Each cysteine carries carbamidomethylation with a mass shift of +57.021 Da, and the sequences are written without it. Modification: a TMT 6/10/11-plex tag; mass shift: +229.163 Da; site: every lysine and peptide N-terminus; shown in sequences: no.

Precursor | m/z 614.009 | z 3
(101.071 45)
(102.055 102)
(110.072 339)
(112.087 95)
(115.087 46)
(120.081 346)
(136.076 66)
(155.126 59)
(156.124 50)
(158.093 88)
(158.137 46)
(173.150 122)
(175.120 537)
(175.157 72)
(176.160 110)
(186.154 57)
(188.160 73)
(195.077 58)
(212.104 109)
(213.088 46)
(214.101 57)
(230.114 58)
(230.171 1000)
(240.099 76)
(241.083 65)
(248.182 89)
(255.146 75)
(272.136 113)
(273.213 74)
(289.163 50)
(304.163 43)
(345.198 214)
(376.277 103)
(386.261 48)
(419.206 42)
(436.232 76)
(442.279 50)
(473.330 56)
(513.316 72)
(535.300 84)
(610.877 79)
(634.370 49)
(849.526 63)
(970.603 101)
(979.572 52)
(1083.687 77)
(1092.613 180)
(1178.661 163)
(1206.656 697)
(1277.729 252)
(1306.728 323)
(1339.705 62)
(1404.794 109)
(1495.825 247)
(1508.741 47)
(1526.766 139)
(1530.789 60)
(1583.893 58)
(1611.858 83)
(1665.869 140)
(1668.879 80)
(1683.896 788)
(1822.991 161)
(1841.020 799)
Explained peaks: 175.120 (y1 +R); 289.163 (y2 +N); 436.232 (y3 +F); 535.300 (y4 +V); 634.370 (y5 +V); 1495.825 (y10); 345.198 (b1 +D); 849.526 (b3 +FK); 1092.613 (b5 +EN); 1206.656 (b6 +N); 1404.794 (b8 +VV); 158.093 (y1-NH3); 272.136 (y2-NH3); 419.206 (y3-NH3); 1178.661 (a6); 102.055 (immonium E); 112.087 (immonium R-NH3); 120.081 (immonium F); 230.171 (cleaved tag)
Interpretation: DFKENNVVFNR
Confidence: firm, 99%
Competing matches: n/a
Modifications: only the fixed ones
Theoretical neutral mass: 1839.0045 Da
Matched intensity: 44%
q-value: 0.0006
Source protein: Mitochondrial import inner membrane translocase subunit TIM44 (TIMM44, O43615)
Taxon: Homo sapiens
Measured neutral mass: 1839.005 Da

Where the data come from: Sampled organism(s): Homo sapiens. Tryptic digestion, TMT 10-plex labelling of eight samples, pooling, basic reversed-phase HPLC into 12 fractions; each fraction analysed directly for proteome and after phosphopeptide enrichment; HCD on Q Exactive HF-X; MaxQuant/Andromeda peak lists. Proteins were digested with trypsin. Measurements were performed with Q Exactive HF-X as the instrument. Processing: isotope clusters collapsed and converted to charge 1; other peaks left as measured.